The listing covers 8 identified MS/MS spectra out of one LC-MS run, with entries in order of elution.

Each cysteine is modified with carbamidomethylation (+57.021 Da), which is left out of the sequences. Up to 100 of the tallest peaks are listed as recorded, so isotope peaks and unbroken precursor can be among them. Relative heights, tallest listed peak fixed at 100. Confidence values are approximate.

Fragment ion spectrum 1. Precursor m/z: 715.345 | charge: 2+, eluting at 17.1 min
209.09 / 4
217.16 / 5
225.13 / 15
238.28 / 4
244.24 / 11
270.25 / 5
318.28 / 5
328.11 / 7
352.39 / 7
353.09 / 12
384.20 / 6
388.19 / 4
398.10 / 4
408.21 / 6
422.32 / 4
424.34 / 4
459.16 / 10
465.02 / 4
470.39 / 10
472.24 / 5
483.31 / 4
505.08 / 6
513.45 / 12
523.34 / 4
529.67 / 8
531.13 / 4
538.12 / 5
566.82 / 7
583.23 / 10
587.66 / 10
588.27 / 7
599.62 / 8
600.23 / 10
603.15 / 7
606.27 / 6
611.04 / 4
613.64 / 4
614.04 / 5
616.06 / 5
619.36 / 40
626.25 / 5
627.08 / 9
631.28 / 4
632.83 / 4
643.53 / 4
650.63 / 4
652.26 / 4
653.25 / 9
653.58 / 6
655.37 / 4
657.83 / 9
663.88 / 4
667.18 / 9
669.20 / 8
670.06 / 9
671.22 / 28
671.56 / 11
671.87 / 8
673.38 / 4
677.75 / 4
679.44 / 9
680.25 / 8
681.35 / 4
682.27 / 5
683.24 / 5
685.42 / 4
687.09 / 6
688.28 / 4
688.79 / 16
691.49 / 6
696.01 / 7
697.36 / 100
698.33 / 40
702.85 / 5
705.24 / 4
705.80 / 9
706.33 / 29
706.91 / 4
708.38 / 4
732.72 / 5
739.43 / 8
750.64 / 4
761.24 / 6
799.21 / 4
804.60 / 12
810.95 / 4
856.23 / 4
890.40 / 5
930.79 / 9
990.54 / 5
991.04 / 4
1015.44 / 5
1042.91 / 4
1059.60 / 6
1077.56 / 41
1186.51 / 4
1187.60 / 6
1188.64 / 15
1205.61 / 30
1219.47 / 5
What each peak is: 244.24 -> y2, 388.19 -> y4, 804.60 -> y8, 990.54 -> y10, 1077.56 -> y11, 1205.61 -> y12, 671.87 -> y13^2, 225.13 -> b2, 353.09 -> b3, 626.25 -> b6, 739.43 -> b7, 1186.51 -> b12, 472.24 -> y5-17, 673.38 -> y7-18, 1059.60 -> y11-18, 1187.60 -> y12-18, 1188.64 -> y12-17, 483.31 -> a5, 706.33 -> precursor-18^2
Match: SHQSADITTTGSPK
Conf.: almost certain
Molecular formula: C58H96N18O24 | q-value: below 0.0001 | Neutral mass: 1428.675 Da

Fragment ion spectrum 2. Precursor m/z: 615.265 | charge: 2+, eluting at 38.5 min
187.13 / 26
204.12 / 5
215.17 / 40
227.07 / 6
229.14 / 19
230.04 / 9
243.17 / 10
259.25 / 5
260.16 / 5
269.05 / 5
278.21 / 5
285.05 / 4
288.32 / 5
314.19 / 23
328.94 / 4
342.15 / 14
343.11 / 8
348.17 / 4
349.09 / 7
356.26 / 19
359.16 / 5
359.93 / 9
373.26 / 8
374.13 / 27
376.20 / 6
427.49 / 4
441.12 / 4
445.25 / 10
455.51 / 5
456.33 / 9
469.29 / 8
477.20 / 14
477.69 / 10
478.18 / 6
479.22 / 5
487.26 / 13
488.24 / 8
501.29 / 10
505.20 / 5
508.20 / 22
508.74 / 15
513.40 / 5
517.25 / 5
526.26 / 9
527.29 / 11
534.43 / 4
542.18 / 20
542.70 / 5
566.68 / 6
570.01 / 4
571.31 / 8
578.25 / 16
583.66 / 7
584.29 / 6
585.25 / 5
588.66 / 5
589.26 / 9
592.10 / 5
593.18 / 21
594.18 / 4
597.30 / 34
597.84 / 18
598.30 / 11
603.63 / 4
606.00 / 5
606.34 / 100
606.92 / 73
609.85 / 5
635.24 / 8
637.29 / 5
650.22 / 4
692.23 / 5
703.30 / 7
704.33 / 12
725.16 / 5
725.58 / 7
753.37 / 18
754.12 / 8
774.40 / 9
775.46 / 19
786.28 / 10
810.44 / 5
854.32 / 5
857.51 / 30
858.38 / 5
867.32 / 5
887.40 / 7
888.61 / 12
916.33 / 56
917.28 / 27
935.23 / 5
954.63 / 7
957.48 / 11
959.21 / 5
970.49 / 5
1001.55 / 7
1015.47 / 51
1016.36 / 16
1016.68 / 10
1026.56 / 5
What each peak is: 204.12 -> y2, 376.20 -> y4, 593.18 -> y6, 753.37 -> y7, 916.33 -> y8, 1015.47 -> y9, 508.20 -> y9^2, 215.17 -> b2, 314.19 -> b3, 477.20 -> b4, 637.29 -> b5, 854.32 -> b7, 359.16 -> y4-17, 187.13 -> a2 or y2-17, 606.34 -> precursor-18^2, 594.18 -> y6 isotope, 917.28 -> y8 isotope, 1016.36 -> y9 isotope
Match: TLVYCGCGDGK
Conf.: almost certain
Molecular formula: C50H80N14O18S2 | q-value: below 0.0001 | Neutral mass: 1228.515 Da

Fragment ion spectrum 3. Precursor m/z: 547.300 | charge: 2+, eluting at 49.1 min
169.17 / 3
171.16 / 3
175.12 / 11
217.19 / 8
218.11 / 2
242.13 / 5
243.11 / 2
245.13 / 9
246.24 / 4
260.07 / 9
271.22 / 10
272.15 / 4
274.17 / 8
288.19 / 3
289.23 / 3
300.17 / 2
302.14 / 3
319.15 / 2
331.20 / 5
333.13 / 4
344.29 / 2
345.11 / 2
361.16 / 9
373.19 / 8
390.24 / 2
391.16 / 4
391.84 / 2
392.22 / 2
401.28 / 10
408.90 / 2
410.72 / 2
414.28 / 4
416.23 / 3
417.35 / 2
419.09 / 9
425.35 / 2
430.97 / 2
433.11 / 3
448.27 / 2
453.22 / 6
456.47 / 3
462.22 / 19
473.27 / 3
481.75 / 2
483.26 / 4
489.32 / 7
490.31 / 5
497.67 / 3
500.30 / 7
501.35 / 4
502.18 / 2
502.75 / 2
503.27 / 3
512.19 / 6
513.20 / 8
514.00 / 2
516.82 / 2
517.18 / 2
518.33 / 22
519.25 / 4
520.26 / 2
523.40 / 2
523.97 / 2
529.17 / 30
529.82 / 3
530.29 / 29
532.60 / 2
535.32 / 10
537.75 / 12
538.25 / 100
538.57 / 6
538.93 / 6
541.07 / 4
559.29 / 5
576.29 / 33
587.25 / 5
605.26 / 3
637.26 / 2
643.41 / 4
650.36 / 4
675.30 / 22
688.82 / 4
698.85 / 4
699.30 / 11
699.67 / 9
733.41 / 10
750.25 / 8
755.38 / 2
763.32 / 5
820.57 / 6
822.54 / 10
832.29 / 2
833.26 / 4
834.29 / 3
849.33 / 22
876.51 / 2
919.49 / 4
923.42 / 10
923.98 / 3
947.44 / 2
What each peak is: 175.12 -> y1, 274.17 -> y2, 361.16 -> y3, 489.32 -> y4, 576.29 -> y5, 675.30 -> y6, 822.54 -> y7, 923.42 -> y8, 462.22 -> y8^2, 171.16 -> b2, 272.15 -> b3, 419.09 -> b4, 518.33 -> b5, 605.26 -> b6, 733.41 -> b7, 919.49 -> b9, 559.29 -> y5-17, 401.28 -> b4-18, 500.30 -> b5-18, 587.25 -> b6-18, 538.25 -> precursor-18^2, 519.25 -> b5 isotope
Match: VATFVSQSVR
Conf.: almost certain
Molecular formula: C48H80N14O15 | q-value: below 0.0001 | Neutral mass: 1092.585 Da

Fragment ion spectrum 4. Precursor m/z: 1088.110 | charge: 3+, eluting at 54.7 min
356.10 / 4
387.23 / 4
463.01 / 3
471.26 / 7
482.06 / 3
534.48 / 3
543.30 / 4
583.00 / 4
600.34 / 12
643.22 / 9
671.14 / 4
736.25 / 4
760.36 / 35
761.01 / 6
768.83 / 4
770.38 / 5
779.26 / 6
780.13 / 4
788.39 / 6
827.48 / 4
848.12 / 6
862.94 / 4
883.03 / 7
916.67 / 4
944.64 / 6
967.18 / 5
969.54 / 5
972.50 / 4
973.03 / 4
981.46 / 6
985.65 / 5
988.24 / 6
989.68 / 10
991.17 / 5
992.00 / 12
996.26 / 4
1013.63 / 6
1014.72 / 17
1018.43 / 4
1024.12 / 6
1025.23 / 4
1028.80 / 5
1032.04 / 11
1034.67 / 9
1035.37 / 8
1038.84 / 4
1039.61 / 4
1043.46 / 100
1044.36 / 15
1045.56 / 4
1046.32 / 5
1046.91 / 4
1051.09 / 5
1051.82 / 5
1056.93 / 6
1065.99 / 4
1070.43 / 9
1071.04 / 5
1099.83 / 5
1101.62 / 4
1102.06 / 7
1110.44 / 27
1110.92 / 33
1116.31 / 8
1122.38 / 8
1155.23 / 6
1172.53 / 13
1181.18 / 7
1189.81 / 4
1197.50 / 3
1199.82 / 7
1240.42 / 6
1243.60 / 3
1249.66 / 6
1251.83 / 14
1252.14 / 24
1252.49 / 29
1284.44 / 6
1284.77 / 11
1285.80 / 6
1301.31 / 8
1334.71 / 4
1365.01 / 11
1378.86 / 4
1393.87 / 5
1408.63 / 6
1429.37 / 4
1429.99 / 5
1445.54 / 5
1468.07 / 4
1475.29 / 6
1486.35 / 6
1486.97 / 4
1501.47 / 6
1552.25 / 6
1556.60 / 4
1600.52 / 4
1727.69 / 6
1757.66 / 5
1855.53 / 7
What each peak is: 760.36 -> y7, 1043.46 -> y10, 1172.53 -> y11, 1727.69 -> y16, 1071.04 -> y19^2, 1486.35 -> y27^2, 1122.38 -> b10, 981.46 -> b17^2, 1110.92 -> b19^2, 1252.49 -> b22^2, 1365.01 -> b24^2, 992.00 -> b26^3, 387.23 -> y4-18, 1044.36 -> y10 isotope
Match: YKDAAADEEEERQPEAEEEPGEPEEDEAA
Conf.: almost certain
Molecular formula: C133H196N34O62 | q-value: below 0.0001 | Neutral mass: 3261.308 Da

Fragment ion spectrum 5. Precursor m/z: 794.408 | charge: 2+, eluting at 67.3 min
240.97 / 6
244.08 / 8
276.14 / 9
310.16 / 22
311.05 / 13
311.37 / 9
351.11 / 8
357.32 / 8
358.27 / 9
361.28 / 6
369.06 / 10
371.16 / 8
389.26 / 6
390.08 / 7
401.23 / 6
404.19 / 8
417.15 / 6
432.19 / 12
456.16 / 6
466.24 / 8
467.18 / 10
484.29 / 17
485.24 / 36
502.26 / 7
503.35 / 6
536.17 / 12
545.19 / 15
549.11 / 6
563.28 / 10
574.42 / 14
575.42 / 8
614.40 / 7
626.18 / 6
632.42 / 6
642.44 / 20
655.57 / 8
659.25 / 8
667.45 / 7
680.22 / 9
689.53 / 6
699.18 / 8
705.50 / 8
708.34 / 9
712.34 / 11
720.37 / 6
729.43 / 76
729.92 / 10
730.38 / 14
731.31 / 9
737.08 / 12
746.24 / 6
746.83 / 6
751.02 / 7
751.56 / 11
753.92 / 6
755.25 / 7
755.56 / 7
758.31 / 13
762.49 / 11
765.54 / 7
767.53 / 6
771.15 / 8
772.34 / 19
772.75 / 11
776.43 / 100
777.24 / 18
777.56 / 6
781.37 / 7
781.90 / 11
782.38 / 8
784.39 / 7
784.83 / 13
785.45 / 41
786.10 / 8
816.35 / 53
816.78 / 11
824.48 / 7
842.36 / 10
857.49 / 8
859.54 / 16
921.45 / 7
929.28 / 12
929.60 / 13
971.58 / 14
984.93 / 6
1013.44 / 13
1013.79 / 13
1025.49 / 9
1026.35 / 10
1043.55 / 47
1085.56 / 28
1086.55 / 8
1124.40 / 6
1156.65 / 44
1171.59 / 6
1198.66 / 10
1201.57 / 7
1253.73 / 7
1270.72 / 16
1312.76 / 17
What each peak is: 417.15 -> y4, 632.42 -> y6, 729.43 -> y7, 816.35 -> y8, 929.60 -> y9, 1043.55 -> y10, 1156.65 -> y11, 1312.76 -> y13, 276.14 -> b2, 432.19 -> b4, 659.25 -> b6, 772.34 -> b7, 859.54 -> b8, 1171.59 -> b11, 1270.72 -> b12, 244.08 -> y2-17, 614.40 -> y6-18, 642.44 -> b6-17, 842.36 -> b8-17, 1253.73 -> b12-17, 404.19 -> a4, 545.19 -> y5 or b5, 1025.49 -> b10-18 or y10-18, 785.45 -> precursor-18^2
Match: M(ox)QGVLNLSPSQVGNK
Conf.: almost certain
Molecular formula: C66H114N20O23S | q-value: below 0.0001 | Neutral mass: 1586.801 Da

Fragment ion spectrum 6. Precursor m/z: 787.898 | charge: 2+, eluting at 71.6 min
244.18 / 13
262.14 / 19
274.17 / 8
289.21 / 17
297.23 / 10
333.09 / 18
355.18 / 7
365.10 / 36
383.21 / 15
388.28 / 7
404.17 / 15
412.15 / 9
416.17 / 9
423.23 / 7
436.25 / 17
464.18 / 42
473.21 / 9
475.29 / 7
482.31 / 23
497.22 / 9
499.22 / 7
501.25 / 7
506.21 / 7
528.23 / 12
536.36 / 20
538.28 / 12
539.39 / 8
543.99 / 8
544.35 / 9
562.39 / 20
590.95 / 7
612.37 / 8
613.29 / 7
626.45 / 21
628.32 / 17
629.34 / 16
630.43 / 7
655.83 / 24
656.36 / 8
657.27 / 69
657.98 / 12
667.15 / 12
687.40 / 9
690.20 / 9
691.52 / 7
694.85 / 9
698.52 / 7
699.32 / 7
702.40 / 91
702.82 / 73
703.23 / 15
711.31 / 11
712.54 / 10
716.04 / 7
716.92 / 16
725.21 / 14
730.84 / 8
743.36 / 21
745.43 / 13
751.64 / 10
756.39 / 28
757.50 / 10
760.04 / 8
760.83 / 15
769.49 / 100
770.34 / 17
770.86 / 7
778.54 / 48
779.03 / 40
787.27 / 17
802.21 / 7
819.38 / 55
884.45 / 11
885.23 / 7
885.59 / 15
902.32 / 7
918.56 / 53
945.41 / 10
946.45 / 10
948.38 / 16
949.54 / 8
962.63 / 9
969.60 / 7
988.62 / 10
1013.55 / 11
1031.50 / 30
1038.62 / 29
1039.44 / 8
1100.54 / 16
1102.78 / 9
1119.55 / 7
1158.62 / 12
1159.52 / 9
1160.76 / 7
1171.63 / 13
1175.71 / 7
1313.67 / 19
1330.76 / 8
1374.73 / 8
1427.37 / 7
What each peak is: 262.14 -> y2, 333.09 -> y3, 404.17 -> y4, 475.29 -> y5, 562.39 -> y6, 690.20 -> y7, 819.38 -> y8, 918.56 -> y9, 1031.50 -> y10, 274.17 -> b3, 473.21 -> b5, 657.27 -> b7, 756.39 -> b8, 1100.54 -> b11, 1171.63 -> b12, 1313.67 -> b14, 544.35 -> b6 or y6-18, 1013.55 -> b10 or y10-18, 778.54 -> precursor-18^2, 757.50 -> b8 isotope
Match: MAAAQALVEQSAAASR
Conf.: almost certain
Molecular formula: C64H111N21O23S | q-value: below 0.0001 | Neutral mass: 1573.781 Da

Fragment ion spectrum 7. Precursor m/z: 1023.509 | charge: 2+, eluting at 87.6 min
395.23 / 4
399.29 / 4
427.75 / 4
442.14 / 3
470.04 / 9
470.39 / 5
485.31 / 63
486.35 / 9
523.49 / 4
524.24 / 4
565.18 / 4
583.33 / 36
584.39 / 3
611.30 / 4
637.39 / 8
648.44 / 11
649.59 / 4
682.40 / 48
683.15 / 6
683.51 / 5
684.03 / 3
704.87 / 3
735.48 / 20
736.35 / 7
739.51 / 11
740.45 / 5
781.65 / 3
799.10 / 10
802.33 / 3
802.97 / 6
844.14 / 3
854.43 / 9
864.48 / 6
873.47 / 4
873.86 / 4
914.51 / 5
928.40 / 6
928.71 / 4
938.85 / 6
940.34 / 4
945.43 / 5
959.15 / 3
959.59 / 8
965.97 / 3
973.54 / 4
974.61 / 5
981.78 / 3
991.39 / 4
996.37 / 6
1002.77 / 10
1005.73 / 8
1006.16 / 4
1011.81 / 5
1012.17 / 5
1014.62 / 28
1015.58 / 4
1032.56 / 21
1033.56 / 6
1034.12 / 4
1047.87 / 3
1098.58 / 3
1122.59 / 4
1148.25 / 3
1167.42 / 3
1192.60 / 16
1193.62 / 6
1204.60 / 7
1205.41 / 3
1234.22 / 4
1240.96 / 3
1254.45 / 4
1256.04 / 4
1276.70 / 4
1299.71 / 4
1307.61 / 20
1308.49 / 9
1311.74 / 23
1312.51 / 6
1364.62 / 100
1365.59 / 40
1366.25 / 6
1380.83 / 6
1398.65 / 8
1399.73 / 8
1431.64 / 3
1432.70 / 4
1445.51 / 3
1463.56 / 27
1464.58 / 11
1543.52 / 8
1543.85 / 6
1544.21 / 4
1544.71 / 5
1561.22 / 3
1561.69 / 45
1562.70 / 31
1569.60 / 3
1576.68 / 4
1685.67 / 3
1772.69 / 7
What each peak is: 485.31 -> y4, 648.44 -> y5, 735.48 -> y6, 864.48 -> y7, 1032.56 -> y9, 1192.60 -> y10, 1307.61 -> y11, 1364.62 -> y12, 1463.56 -> y13, 1576.68 -> y14, 399.29 -> b4, 470.39 -> b5, 583.33 -> b6, 682.40 -> b7, 739.51 -> b8, 854.43 -> b9, 1311.74 -> b13, 1398.65 -> b14, 1561.69 -> b15, 486.35 -> y4 isotope, 584.39 -> b6 isotope, 649.59 -> y5 isotope, 736.35 -> y6 isotope, 740.45 -> b8 isotope, 1033.56 -> y9 isotope, 1193.62 -> y10 isotope, 1308.49 -> y11 isotope, 1365.59 -> y12 isotope, 1399.73 -> b14 isotope, 1464.58 -> y13 isotope, 1562.70 -> b15 isotope
Match: AVEVALVGDCPAESYPLQK
Conf.: almost certain
Molecular formula: C90H144N22O30S | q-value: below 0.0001 | Neutral mass: 2045.003 Da

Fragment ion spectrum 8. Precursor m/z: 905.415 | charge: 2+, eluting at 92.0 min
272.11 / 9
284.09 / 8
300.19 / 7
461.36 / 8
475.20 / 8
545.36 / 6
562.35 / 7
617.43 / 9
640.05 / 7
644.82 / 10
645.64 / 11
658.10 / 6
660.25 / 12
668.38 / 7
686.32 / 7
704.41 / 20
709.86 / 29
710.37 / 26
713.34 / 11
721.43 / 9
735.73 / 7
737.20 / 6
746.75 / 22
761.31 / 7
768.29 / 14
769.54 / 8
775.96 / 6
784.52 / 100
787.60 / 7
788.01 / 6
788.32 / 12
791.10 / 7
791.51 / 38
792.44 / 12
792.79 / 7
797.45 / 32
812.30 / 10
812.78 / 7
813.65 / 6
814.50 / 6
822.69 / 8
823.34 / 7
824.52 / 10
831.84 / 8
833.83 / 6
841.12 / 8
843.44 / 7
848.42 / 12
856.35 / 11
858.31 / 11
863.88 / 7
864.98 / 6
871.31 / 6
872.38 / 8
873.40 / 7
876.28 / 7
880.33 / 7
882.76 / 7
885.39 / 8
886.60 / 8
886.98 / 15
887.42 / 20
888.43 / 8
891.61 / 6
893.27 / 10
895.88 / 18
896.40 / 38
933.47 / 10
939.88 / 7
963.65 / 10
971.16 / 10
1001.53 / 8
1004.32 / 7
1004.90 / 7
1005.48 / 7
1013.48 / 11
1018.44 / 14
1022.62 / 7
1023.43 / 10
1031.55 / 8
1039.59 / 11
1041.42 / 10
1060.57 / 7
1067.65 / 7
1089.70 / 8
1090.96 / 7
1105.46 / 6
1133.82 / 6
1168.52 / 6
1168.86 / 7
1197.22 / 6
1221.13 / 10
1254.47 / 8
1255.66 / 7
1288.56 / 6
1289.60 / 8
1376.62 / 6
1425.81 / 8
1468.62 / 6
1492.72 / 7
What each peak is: 710.37 -> y5, 797.45 -> y6, 1039.59 -> y8, 1168.52 -> y9, 1492.72 -> y12, 1013.48 -> b9, 1376.62 -> b12, 545.36 -> y4-18, 300.19 -> b3-18, 872.38 -> a8, 896.40 -> precursor-18^2
Match: DTTPINEEISFEQMR
Conf.: highly likely
Molecular formula: C76H120N20O29S | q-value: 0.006 | Neutral mass: 1808.815 Da

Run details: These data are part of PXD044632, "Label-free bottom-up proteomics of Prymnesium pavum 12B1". The sample analysed here came from Prymnesium parvum. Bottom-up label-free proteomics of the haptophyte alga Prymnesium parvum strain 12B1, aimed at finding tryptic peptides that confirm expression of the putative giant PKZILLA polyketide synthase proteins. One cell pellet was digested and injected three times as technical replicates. Lyophilized cells lysed in urea/SDS buffer, sonicated, reduced (DTT), alkylated (IAA), trypsin digested; nanoLC C18 (150 mm) 183-min gradient, Orbitrap Fusion positive mode, data-dependent HCD with ion-trap MS2. Experimental condition: strain: 12B1; material: lyophilized cell pellet; extract: tryptic peptides (urea/SDS lysate). Protease for the digest: trypsin. How were the spectra acquired? On Orbitrap Fusion, using CID. MS2 resolution: low (0.5 m/z tolerance).